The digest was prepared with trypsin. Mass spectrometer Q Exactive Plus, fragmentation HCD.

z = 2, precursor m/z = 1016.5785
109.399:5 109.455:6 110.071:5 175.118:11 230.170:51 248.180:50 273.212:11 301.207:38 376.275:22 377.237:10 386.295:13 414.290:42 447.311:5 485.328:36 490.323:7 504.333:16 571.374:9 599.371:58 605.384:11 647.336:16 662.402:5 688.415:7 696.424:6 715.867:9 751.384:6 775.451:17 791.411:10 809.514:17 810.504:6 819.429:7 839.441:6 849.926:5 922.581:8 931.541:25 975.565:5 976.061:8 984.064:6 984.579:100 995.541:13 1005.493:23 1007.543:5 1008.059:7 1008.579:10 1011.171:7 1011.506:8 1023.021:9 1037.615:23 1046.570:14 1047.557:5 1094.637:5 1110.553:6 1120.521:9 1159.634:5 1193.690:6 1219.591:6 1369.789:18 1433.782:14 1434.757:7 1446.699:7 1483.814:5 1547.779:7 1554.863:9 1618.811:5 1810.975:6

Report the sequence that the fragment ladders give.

Converting the precursor at m/z 1016.5785 (2+) to neutral mass gives 2031.142 Da.

y series, C-terminal end first, starting from the mass of water plus a proton (19.018):
y1 376.275: +357.257 = K(+229.16)
y2 447.311: +71.036 = A
y3 504.333: +57.022 = G
y4 605.384: +101.051 = T
y6 839.441: +234.057 = a mass that would fit M(+15.99) + S
y 995.541: +156.100 = a mass that would fit R, or G + V
y 1110.553: +115.012 = D
y 1433.782: +323.229 = residues left unassigned
Remainder from the last y ion to MH+: 598.37 = residues left unassigned

b series, N-terminal end first, starting from the mass of a proton (1.007):
b1 301.207: +300.200 = A with the terminal +229.16
b2 414.290: +113.083 = L/I
b3 485.328: +71.038 = A
b4 599.371: +114.043 = N
b5 696.424: +97.053 = P
b6 809.514: +113.090 = L/I
b7 922.581: +113.067 = L/I
b8 1037.615: +115.034 = D
b9 1094.637: +57.022 = G

Between the cleavages of b 1094.637 and y 839.441, by the precursor mass: 99.08 = V

The steps fix [TMT6plex]-ALANPLLDGV[gap 234.057]TGAK[TMT6plex], where a mass stands for residues that they leave open. Read L as L or I.

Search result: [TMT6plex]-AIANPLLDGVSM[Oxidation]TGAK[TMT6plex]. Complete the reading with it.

234.057 = SM[Oxidation] (calculated 234.067)
The whole peptide comes to 2031.144 Da, against 2031.142 measured.

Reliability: secure, 99%
Fragment annotation:
* 376.275 = y1
* 447.311 = y2
* 504.333 = y3
* 605.384 = y4
* 839.441 = y6
* 995.541 = y8
* 1110.553 = y9
* 1433.782 = y12
* 301.207 = b1
* 414.290 = b2
* 485.328 = b3
* 599.371 = b4
* 696.424 = b5
* 809.514 = b6
* 922.581 = b7
* 1037.615 = b8
* 1094.637 = b9
* 688.415 = y5-CH4SO
* 775.451 = y6-CH4SO
* 931.541 = y8-CH4SO
* 1046.570 = y9-CH4SO
* 1369.789 = y12-CH4SO
* 1554.863 = y14-CH4SO
* 273.212 = a1
* 386.295 = a2
* 571.374 = a4
* 984.579 = precursor-CH4SO 2+
* 1008.059 = precursor-NH3 2+
* 230.170 = whole tag